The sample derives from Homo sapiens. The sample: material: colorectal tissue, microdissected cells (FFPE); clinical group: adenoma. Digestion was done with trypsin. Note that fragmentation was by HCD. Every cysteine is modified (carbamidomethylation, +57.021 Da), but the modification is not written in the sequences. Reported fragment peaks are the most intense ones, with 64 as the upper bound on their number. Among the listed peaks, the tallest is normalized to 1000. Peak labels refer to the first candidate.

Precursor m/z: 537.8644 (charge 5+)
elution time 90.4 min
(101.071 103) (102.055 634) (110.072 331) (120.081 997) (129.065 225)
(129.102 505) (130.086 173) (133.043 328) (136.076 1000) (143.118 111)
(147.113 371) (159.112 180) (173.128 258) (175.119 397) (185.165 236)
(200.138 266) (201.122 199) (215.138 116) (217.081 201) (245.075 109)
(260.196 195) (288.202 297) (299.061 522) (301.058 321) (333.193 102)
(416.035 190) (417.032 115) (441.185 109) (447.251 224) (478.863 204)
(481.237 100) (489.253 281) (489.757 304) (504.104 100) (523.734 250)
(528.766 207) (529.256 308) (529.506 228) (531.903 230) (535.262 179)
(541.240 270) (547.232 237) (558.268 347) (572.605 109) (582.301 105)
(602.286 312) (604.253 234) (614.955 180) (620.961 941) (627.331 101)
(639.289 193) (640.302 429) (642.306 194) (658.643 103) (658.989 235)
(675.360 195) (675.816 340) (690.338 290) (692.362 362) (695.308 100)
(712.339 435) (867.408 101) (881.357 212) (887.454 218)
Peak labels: y17 3+ at 620.96 | Imm-E at 102.06 | b6 at 712.34 | y1 at 175.12 | y6 at 692.36 | b4 at 558.27 | Imm-H at 110.07 | y2 at 288.20 | y12 2+ at 690.34 | b4-NH3 at 541.24 | y14 3+ at 535.26 | y10 2+ at 582.30 | y18 3+ at 658.64 | b6-NH3 at 695.31
Proposed sequence: KWENPGLGAESHTDSLRN[Deamidated]SSTEIR
Certainty: 90%
PTMs: deamidation on N18
Elemental formula: C112H177N35O42
Monoisotopic mass: 2684.2790 Da
Precursor mass error: +2.4 ppm
Species: Homo sapiens
Observed mass: 2684.286 Da
Residues the ladder does not order: K1-N4, P5-G6, G8-E10, S11-H12, T13-D14, S15-N18, S19-E22